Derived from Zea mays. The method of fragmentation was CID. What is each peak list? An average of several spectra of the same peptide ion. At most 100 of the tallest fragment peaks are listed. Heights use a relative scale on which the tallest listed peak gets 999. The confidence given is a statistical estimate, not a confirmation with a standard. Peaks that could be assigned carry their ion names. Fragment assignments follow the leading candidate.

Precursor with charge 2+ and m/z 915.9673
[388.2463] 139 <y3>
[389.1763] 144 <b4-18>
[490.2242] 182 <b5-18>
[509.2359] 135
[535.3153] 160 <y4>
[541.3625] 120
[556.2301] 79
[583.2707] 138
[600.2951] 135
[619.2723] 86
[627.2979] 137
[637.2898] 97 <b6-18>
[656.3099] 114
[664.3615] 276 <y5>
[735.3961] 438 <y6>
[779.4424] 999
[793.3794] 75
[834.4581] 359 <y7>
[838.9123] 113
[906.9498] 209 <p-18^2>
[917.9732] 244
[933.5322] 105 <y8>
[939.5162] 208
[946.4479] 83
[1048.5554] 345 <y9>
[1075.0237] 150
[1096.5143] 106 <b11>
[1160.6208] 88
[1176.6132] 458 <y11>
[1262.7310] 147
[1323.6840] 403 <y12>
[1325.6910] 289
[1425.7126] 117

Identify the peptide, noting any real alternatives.
GVSYTFGADVVAEFLQK (prob. 99%)